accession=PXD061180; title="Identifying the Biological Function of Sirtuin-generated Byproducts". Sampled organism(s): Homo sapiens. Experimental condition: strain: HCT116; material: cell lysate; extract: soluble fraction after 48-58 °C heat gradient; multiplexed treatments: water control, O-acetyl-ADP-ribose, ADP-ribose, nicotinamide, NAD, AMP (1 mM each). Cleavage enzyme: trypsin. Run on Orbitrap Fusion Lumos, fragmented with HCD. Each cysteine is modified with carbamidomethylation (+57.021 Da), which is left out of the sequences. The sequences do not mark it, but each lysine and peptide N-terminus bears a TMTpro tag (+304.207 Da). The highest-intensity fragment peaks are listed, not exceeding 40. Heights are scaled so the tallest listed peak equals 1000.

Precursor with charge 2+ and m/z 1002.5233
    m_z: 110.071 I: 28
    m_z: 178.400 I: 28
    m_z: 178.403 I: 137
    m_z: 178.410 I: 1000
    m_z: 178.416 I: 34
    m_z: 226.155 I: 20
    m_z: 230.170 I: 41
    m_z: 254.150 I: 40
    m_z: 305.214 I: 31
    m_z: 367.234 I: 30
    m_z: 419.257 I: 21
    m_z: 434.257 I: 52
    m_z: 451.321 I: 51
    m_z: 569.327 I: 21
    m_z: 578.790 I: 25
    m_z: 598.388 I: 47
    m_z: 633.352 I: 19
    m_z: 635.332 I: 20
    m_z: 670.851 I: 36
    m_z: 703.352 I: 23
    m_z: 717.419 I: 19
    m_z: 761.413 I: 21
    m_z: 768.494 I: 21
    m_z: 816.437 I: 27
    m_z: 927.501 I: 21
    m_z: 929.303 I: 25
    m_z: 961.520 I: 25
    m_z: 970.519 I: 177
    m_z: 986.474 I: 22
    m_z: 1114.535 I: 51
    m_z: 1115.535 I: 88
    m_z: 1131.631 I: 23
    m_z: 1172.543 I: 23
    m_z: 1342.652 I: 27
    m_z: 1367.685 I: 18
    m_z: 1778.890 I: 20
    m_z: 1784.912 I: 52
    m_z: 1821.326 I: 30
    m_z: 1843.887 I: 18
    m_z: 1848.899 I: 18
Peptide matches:
1. EYM(ox)ESFEGIFK | 0.90
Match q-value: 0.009
Species: Homo sapiens
Neutral mass: 2003.032 Da
Order taken from the database: Y2-E4, S5-E7, G8-I9
Assignments:
    m_z: 110.071 I: 28 assignment: ?
    m_z: 178.400 I: 28 assignment: ?
    m_z: 178.403 I: 137 assignment: ?
    m_z: 178.410 I: 1000 assignment: ?
    m_z: 178.416 I: 34 assignment: ?
    m_z: 226.155 I: 20 assignment: ?
    m_z: 230.170 I: 41 assignment: ?
    m_z: 254.150 I: 40 assignment: ?
    m_z: 305.214 I: 31 assignment: tag ion
    m_z: 367.234 I: 30 assignment: ?
    m_z: 419.257 I: 21 assignment: ?
    m_z: 434.257 I: 52 assignment: b1+
    m_z: 451.321 I: 51 assignment: y1+
    m_z: 569.327 I: 21 assignment: a2+
    m_z: 578.790 I: 25 assignment: ?
    m_z: 598.388 I: 47 assignment: y2+
    m_z: 633.352 I: 19 assignment: ?
    m_z: 635.332 I: 20 assignment: ?
    m_z: 670.851 I: 36 assignment: ?
    m_z: 703.352 I: 23 assignment: ?
    m_z: 717.419 I: 19 assignment: ?
    m_z: 761.413 I: 21 assignment: ?
    m_z: 768.494 I: 21 assignment: y4+
    m_z: 816.437 I: 27 assignment: ?
    m_z: 927.501 I: 21 assignment: ?
    m_z: 929.303 I: 25 assignment: ?
    m_z: 961.520 I: 25 assignment: ?
    m_z: 970.519 I: 177 assignment: precursor-CH4SO++
    m_z: 986.474 I: 22 assignment: ?
    m_z: 1114.535 I: 51 assignment: ?
    m_z: 1115.535 I: 88 assignment: ?
    m_z: 1131.631 I: 23 assignment: y7+
    m_z: 1172.543 I: 23 assignment: b7-CH4SO+
    m_z: 1342.652 I: 27 assignment: b9-CH4SO+
    m_z: 1367.685 I: 18 assignment: ?
    m_z: 1778.890 I: 20 assignment: ?
    m_z: 1784.912 I: 52 assignment: ?
    m_z: 1821.326 I: 30 assignment: ?
    m_z: 1843.887 I: 18 assignment: ?
    m_z: 1848.899 I: 18 assignment: ?